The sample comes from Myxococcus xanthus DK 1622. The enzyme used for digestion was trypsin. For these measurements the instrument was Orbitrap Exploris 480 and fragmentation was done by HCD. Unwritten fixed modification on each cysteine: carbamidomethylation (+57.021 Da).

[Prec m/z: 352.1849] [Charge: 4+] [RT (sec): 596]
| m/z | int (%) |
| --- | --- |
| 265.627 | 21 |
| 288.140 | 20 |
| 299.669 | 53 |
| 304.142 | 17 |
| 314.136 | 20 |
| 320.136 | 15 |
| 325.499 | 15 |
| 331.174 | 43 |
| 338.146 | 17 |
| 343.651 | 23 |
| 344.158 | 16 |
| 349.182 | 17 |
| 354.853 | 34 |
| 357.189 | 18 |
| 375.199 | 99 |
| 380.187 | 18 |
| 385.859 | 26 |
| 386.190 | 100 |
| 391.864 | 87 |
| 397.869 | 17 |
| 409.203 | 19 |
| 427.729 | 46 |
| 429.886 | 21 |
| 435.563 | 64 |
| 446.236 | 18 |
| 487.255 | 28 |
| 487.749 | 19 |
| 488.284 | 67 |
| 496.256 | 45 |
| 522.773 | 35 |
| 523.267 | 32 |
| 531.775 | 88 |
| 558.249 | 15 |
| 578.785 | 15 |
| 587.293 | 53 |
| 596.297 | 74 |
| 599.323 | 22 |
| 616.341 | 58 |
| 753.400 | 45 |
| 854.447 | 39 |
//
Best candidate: TLEAHTHQLEAR (prob. 0.99)
PTMs: none | Molecular formula: C59H96N20O20 | Monoisotopic mass: 1404.7110 Da | Intensity explained: 66% | Cleavages seen: 9 of 11 | Species: Myxococcus xanthus | Residues the ladder does not order: E10-R12
What each peak is:
y3+ 375.20
y9++ 531.78
y10++ 596.30
y4+ 488.28
y11+++ 435.56
y5+ 616.34
y10-H2O++ 587.29
y5-H2O++ 299.67
y7++ 427.73
y8++ 496.26
y6+ 753.40
y8+++ 331.17
y7+ 854.45
y9-H2O++ 522.77
y9+++ 354.85
y9-NH3++ 523.27
y8-H2O++ 487.26
y3-H2O+ 357.19
y10+++ 397.87
EAH internal 338.15
EAH-H2O internal 320.14